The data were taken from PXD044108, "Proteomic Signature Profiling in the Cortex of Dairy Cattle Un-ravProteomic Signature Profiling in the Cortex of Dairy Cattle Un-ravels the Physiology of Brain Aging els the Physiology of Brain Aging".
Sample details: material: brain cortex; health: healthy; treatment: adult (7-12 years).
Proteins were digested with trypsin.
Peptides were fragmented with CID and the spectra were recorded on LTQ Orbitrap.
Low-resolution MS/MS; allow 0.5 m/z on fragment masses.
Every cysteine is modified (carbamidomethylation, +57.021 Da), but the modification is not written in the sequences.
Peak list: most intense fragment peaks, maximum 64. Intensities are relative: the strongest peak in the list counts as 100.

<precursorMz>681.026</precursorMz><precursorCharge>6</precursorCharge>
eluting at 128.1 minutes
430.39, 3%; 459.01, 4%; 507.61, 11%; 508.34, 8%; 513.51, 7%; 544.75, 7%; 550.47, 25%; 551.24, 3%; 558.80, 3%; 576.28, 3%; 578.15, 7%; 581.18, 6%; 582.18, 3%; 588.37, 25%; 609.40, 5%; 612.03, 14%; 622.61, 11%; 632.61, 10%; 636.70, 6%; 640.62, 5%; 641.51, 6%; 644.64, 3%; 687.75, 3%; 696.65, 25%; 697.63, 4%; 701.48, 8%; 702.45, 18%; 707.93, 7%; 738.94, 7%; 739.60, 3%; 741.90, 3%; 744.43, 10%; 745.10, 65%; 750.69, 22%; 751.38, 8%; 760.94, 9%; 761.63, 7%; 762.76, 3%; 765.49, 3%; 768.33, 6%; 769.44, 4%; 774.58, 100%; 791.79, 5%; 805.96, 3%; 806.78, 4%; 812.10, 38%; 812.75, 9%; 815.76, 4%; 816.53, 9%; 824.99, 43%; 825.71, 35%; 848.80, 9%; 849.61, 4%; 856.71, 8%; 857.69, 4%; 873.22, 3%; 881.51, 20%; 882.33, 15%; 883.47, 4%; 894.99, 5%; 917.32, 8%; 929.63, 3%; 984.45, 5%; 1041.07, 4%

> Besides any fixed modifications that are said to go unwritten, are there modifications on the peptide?
No.

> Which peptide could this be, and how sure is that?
{"KIHEEEVRELQEQLAQQQVHVEMDVAKPDLTAALR": 0.99}

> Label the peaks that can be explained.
{"430.39": "y(4)", "508.34": "b(4)", "622.61": "y(17)+++", "632.61": "b(10)++", "696.65": "b(11)++", "750.69": "y(20)+++", "760.94": "b(12)++", "812.10": "y(22)+++", "824.99": "b(13)++", "881.51": "b(14)++", "917.32": "b(15)++", "984.45": "y(9)"}

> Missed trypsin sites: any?
The number of missed sites is 2: after K1 and R8.

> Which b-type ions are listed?
b4, b10, b11, b12, b13, b14 and b15.

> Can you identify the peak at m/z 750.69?
Peak at m/z 750.69, assigned y(20)+++: the last 20 residues (QQQVHVEMDVAKPDLTAALR), charge 3+.

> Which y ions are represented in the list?
y4, y9, y17, y20 and y22.